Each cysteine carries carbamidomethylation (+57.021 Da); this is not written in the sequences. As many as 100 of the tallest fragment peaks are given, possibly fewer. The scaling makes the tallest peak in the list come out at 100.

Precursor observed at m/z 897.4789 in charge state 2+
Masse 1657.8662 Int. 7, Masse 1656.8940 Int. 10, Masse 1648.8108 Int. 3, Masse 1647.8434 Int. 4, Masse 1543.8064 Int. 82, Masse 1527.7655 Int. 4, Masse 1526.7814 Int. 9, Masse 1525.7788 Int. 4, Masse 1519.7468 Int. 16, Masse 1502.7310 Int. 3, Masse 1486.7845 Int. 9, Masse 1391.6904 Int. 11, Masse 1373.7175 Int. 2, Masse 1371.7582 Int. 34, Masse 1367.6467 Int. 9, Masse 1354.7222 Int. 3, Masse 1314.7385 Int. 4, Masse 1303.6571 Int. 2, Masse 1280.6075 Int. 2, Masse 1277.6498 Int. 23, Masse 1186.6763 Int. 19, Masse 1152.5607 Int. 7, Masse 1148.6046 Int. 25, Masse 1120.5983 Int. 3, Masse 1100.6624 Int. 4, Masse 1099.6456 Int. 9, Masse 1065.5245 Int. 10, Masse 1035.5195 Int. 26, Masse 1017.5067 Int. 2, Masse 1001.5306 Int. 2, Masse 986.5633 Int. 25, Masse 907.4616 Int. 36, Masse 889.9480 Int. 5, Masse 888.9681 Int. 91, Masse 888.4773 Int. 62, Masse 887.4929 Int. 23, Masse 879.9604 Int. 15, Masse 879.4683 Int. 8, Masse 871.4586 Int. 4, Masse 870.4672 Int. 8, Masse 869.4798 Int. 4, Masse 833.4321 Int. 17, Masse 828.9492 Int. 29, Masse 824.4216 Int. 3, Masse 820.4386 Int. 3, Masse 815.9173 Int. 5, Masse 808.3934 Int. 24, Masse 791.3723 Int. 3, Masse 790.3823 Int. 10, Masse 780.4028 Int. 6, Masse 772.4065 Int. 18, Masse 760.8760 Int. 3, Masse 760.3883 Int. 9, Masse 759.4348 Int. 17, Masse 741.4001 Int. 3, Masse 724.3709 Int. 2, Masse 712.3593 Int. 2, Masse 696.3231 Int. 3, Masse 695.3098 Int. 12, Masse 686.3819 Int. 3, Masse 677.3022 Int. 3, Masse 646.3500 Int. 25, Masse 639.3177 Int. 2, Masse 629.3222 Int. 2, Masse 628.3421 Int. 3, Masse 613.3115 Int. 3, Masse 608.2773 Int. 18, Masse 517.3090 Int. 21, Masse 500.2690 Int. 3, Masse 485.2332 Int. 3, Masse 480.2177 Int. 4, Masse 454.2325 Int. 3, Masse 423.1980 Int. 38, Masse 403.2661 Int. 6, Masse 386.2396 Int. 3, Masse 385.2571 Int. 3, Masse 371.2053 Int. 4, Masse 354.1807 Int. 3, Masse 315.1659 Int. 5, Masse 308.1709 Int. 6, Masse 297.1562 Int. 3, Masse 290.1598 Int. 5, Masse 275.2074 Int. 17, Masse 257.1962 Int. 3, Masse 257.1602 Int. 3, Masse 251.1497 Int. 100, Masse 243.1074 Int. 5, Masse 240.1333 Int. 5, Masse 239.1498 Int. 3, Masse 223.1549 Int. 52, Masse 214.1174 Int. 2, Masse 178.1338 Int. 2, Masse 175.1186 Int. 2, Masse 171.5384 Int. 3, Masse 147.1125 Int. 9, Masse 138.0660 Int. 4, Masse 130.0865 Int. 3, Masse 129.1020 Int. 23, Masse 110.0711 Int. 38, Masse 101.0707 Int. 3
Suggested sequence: HLGDGQSIVQIENQKK - confident, 99%
Modified residues: none
Share of listed intensity explained: 87%
Cleavages seen: 15 of 15
Measured neutral mass: 1792.943 Da
Order taken from the database: none
Matched peaks: y1 = 147.1125; y2 = 275.2074; y3 = 403.2661; y4 = 517.3090; y5 = 646.3500; y6 = 759.4348; y7 = 887.4929; y8 = 986.5633; y9 = 1099.6456; y10 = 1186.6763; y11 = 1314.7385; y12 = 1371.7582; y12++ = 686.3819; y13 = 1486.7845; y14 = 1543.8064; y14++ = 772.4065; y15 = 1656.8940; y15++ = 828.9492; b2 = 251.1497; b3 = 308.1709; b4 = 423.1980; b5 = 480.2177; b6 = 608.2773; b7 = 695.3098; b8 = 808.3934; b9 = 907.4616; b9++ = 454.2325; b10 = 1035.5195; b11 = 1148.6046; b12 = 1277.6498; b13 = 1391.6904; b14 = 1519.7468; b15 = 1647.8434; b15++ = 824.4216; y1-H2O = 129.1020; y1-NH3 = 130.0865; y2-H2O = 257.1962; y3-H2O = 385.2571; y3-NH3 = 386.2396; y5-H2O = 628.3421; y5-NH3 = 629.3222; y7-H2O = 869.4798; y7-NH3 = 870.4672; y12-NH3 = 1354.7222; y14-NH3 = 1526.7814; y15-NH3++ = 820.4386; b3-H2O = 290.1598; b7-H2O = 677.3022; b8-H2O = 790.3823; b8-NH3 = 791.3723; b10-H2O = 1017.5067; b14-NH3 = 1502.7310; b15-NH3++ = 815.9173; a2 = 223.1549; a8 = 780.4028; a9 = 879.4683; prec-H2O++ = 888.4773; prec-NH3++ = 888.9681; NQ internal = 243.1074; QK internal = 257.1602; NQK internal = 371.2053; QIEN internal = 485.2332; Imm-Q = 101.0707; Imm-H = 110.0711
Likely co-fragmented peptide: VNTISQSPTM(ox)TTAGSGVK (2+, m/z 897.95): b2 = 214.1174; b3 = 315.1659; y11 = 1065.5245; y12 = 1152.5607; y13 = 1280.6075; y14 = 1367.6467

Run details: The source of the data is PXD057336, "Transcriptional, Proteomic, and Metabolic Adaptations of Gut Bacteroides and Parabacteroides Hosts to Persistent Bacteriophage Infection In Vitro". The sample was digested using trypsin. The fragmentation method was HCD, and the measurements were made on Orbitrap Exploris 480.